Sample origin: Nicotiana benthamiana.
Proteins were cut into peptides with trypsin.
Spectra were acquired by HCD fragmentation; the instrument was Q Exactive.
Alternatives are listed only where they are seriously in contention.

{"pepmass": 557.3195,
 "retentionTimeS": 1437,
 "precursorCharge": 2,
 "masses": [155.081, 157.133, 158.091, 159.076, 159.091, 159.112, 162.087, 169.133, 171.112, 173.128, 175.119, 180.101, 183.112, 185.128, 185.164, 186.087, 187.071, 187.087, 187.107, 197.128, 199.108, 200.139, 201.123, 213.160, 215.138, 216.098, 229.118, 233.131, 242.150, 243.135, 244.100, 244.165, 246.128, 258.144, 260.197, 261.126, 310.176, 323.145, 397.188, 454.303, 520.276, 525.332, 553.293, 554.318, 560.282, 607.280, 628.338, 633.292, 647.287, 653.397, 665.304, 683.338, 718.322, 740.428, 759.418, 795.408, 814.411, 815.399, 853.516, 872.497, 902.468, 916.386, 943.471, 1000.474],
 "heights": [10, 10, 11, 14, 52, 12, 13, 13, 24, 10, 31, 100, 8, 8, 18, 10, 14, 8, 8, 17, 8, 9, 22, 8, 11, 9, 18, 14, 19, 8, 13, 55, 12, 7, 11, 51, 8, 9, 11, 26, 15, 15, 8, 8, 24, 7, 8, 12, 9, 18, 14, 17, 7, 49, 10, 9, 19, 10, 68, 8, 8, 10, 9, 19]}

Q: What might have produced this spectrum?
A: LM[Oxidation]LSGAAPLPK [99%]

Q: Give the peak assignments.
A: 197.13: b2-CH4SO | 216.10: internal SGA | 233.13: a2 | 244.17: y2 | 258.14: internal LSG | 261.13: b2 | 454.30: y4 | 653.40: y7 | 740.43: y8 | 853.52: y9

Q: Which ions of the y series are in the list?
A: y2, y4, y7, y8 and y9.

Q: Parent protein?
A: Long-chain-fatty-acid--CoA ligase (LOC104248464, A0A1U7YUZ7, Nicotiana sylvestris), residues 413 to 423 (shared; other genes: 2).

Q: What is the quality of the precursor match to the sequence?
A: The calculated m/z equals 557.3205; accordingly, the error equals -1.7 ppm.